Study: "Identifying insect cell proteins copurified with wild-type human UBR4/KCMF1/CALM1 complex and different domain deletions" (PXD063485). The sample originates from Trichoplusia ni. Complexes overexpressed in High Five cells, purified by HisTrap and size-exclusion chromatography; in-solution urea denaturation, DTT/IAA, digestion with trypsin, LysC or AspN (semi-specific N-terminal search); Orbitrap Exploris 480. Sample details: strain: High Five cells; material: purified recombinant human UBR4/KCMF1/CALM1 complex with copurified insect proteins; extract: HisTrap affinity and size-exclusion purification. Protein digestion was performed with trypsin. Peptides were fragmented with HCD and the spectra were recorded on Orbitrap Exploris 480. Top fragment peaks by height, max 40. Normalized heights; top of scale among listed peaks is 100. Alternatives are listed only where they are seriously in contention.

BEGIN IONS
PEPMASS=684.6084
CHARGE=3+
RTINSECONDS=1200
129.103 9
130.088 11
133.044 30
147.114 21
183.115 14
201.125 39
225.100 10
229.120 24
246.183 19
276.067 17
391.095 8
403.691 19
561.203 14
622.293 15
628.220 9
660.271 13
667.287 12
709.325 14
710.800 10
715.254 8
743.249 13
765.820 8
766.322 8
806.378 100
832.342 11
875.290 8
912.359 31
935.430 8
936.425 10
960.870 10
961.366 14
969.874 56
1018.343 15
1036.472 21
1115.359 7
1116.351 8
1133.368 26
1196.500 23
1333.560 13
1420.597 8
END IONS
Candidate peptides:
1) IDC(cam)DQSHC(cam)TEPSSC(cam)EVK, 99%
PTMs: carbamidomethylation on C3, carbamidomethylation on C8 and carbamidomethylation on C14 | Elemental formula: C79H126N24O34S3 | Monoisotopic mass: 2050.8030 Da | Precursor error: +0.2 ppm | Cleavages seen: 12 of 16 | Organism: Trichoplusia ni | Neutral mass: 2050.803 Da | Order not shown by the fragments: D4-Q5, T9-E10, S13-E15
Peak assignments:
y1-H2O	129.103
y1-NH3	130.088
imm. C(cam)	133.044
y1	147.114
a2	201.125
internal-SH	225.100
b2	229.120
y2	246.183
internal-DC(cam)	276.067
internal-DC(cam)D	391.095
y7 2+	403.691
internal-PSSC(cam)E	561.203
y5	622.293
internal-PSSC(cam)EV	660.271
y11 2+	667.287
y6	709.325
y12 2+	710.800
y13-H2O 2+	765.820
y13-NH3 2+	766.322
y7	806.378
y14 2+	832.342
y15 2+	912.359
y16-H2O 2+	960.870
y16-NH3 2+	961.366
y16 2+	969.874
y9	1036.472
y10	1196.500
y11	1333.560
y12	1420.597